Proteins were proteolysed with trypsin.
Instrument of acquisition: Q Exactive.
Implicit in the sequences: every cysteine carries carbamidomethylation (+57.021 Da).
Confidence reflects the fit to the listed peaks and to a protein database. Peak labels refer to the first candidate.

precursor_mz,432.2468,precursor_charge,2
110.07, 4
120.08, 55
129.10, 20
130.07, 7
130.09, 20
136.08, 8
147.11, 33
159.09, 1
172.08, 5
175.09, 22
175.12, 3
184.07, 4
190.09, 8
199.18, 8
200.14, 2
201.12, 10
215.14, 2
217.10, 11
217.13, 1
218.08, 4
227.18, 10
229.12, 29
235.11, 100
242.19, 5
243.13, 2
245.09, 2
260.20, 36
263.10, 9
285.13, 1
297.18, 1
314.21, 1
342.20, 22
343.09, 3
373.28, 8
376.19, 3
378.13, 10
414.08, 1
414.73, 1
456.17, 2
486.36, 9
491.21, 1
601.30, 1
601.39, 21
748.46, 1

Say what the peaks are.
{"a2": 235.11, "imm(F)": 120.08, "y2": 260.20, "y1": 147.11, "int DL": 229.12, "int DLI": 342.20, "y5": 601.39, "y1-H2O": 129.10, "y1-NH3": 130.09, "b3": 378.13, "int DL-CO": 201.12, "int LI": 227.18, "y4": 486.36, "b2": 263.10, "int LI-CO": 199.18, "y3": 373.28, "y2-H2O": 242.19, "int FDL": 376.19, "b2-H2O": 245.09, "b4": 491.21, "y6": 748.46}

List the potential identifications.
DFDLIIK
Match confidence: very likely, 95%